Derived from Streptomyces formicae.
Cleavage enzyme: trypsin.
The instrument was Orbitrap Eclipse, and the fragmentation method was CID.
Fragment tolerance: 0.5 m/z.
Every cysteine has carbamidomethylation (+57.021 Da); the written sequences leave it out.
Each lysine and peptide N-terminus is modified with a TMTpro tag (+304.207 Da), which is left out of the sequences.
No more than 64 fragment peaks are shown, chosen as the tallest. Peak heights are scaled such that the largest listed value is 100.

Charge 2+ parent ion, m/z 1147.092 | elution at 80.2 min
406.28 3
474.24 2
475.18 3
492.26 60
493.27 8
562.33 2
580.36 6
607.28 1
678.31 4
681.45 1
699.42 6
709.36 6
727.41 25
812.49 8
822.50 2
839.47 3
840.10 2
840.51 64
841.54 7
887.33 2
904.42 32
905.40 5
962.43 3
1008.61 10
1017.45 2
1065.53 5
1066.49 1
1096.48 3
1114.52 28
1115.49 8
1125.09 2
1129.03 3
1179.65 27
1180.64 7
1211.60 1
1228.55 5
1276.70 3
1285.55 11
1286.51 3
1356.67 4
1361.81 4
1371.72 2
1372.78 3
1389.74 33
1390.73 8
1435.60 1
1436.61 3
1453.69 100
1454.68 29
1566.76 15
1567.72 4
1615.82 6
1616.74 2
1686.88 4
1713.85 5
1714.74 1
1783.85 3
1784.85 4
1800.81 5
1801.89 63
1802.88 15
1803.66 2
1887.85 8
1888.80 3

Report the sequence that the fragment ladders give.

Since the precursor at m/z 1147.092 has charge 2+, its neutral mass is 2292.169 Da.

The y series is read from the C-terminus and starts from water plus a proton (19.018):
y ion 492.26: +473.24 = a stretch that the mass alone does not identify
y ion 607.28: +115.02 = D
y ion 678.31: +71.03 = A
y ion 904.42: +226.11 = a gap that may be E + P, or L/I + L/I (this step gives no order)
y ion 1017.45: +113.03 = L/I
y ion 1114.52: +97.07 = P
y ion 1228.55: +114.03 = N
y ion 1285.55: +57.00 = G
y ion 1356.67: +71.12 = A
y ion 1453.69: +97.02 = P
y ion 1566.76: +113.07 = L/I
y ion 1713.85: +147.09 = F
y ion 1800.81: +86.96 = S
y ion 1887.85: +87.04 = S
Subtracting the last y ion from MH+: 405.33 = T with the terminal +304.21

The b ladder begins at 1.007 (a proton) and is read from the N-terminus:
b1 406.28: +405.27 = T with the terminal +304.21
b2 493.27: +86.99 = S
b3 580.36: +87.09 = S
b4 727.41: +147.05 = F
b5 840.51: +113.10 = L/I
b7 1008.61: +168.10 = a gap that may be A + P (this step gives no order)
b8 1065.53: +56.92 = G
b9 1179.65: +114.12 = N
b10 1276.70: +97.05 = P
b11 1389.74: +113.04 = L/I
b13 1615.82: +226.08 = a gap that may be E + P, or L/I + L/I (this step gives no order)
b14 1686.88: +71.06 = A
b15 1801.89: +115.01 = D
Delta mass, final b ion to full peptide (MH+ minus water): 473.28 = a stretch that the mass alone does not identify

Together the steps give TSSFLPAGNPL[gap 226.08]AD[gap 473.24], with each open stretch written as its mass. L = Leu or Ile.

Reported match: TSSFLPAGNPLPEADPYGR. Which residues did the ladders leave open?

226.08 = PE (calculated 226.095)
473.24 = PYGR (calculated 473.239)
Its calculated mass is 2292.171 Da, and the precursor gives 2292.169.

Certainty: confident, 99%
Fragment matches: 406.28 b1, 474.24 y4-H2O, 492.26 y4, 493.27 b2, 562.33 b3-H2O, 580.36 b3, 607.28 y5, 678.31 y6, 699.42 a4, 709.36 b4-H2O, 727.41 b4, 812.49 a5, 822.50 b5-H2O, 840.51 b5, 841.54 b5 13C, 887.33 y8-NH3, 904.42 y8, 905.40 y8 13C, 1008.61 b7, 1017.45 y9, 1065.53 b8, 1066.49 b8 13C, 1096.48 y10-H2O, 1114.52 y10, 1115.49 y10 13C, 1179.65 b9, 1180.64 b9 13C, 1211.60 y11-NH3, 1228.55 y11, 1276.70 b10, 1285.55 y12, 1286.51 y12 13C, 1356.67 y13, 1361.81 a11, 1371.72 b11-H2O, 1372.78 b11-NH3, 1389.74 b11, 1390.73 b11 13C, 1436.61 y14-NH3, 1453.69 y14, 1454.68 y14 13C, 1566.76 y15, 1567.72 y15 13C, 1615.82 b13, 1616.74 b13 13C, 1686.88 b14, 1713.85 y16, 1714.74 y16 13C, 1800.81 y17, 1801.89 b15, 1802.88 b15 13C, 1887.85 y18, 1888.80 y18 13C